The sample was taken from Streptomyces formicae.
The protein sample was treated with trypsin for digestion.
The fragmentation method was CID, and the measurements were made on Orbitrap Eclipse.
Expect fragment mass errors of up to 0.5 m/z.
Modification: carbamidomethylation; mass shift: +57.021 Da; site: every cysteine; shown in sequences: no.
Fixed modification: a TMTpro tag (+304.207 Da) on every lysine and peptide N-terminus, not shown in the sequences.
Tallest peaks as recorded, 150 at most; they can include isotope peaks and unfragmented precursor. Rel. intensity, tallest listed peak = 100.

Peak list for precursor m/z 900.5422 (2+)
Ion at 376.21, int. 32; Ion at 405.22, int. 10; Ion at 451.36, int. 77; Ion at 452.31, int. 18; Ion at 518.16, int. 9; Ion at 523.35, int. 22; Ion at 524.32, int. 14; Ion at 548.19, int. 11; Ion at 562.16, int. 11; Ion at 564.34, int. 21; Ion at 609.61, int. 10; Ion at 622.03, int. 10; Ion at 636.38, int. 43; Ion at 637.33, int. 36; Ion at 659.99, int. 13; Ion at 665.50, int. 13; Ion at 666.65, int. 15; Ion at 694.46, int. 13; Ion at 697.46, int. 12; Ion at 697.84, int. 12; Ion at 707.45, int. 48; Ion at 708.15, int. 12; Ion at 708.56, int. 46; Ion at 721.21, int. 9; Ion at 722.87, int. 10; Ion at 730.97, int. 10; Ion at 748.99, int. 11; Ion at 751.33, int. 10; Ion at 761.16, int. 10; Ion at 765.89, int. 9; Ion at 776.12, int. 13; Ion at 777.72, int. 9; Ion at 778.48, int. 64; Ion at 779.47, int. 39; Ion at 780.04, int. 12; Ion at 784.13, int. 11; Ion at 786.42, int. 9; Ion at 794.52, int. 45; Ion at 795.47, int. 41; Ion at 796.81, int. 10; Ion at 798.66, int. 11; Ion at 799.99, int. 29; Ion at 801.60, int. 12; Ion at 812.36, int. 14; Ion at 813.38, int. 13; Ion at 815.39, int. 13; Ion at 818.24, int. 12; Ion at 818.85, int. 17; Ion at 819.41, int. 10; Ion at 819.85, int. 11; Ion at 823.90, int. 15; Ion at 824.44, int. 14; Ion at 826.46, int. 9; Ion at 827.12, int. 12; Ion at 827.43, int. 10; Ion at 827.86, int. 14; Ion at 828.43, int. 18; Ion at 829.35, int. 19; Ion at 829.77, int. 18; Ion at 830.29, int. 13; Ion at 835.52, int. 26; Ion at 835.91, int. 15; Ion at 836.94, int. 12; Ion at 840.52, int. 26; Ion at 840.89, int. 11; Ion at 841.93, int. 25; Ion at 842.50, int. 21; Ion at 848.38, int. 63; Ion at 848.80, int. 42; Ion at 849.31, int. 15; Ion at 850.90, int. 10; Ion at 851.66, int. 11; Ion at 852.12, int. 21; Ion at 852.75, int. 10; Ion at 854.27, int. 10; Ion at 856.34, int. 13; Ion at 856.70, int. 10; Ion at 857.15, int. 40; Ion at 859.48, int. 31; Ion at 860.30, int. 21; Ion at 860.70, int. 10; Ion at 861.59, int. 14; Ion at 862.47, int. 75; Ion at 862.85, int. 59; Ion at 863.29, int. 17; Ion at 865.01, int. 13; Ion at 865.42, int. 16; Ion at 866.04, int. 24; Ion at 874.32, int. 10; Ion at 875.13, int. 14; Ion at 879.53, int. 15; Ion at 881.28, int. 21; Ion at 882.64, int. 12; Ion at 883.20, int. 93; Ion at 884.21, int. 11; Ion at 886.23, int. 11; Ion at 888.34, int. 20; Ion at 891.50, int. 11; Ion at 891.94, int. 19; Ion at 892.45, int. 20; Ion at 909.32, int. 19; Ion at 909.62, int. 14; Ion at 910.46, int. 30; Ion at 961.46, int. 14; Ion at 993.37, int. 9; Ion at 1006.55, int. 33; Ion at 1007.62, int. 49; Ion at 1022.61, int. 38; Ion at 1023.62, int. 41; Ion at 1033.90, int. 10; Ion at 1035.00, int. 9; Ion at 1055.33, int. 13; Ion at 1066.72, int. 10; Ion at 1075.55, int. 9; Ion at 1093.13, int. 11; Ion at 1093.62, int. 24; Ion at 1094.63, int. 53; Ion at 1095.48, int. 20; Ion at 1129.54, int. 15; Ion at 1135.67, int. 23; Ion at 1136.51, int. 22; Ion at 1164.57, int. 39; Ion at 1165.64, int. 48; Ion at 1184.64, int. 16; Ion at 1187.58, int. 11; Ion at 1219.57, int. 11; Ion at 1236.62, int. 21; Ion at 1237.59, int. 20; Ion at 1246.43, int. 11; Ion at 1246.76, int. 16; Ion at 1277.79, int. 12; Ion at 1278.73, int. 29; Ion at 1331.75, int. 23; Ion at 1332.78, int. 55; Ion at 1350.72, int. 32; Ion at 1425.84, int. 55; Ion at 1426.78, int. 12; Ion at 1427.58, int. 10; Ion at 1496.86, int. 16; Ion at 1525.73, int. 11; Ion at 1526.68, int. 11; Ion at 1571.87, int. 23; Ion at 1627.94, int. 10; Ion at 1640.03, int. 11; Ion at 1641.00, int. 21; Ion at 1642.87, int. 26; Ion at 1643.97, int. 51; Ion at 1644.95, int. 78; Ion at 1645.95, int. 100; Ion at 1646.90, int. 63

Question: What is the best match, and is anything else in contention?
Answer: AFLAAIDETIK
Estimated probability: 0.99
Not ruled out: -

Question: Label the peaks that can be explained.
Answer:
376.21 → b1
451.36 → y1
452.31 → y1 M+1
523.35 → b2
564.34 → y2
636.38 → b3
665.50 → y3
707.45 → b4
778.48 → b5
779.47 → b5 M+1
794.52 → y4
909.62 → y5
1006.55 → b7
1022.61 → y6
1093.62 → y7
1135.67 → b8
1164.57 → y8
1236.62 → b9
1237.59 → b9 M+1
1277.79 → y9
1331.75 → b10-H2O

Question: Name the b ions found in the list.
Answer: b1, b2, b3, b4, b5, b7, b8 and b9.

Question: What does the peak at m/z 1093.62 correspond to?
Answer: At m/z 1093.62: y7, corresponding to the last 7 residues (AIDETIK), charge 1+.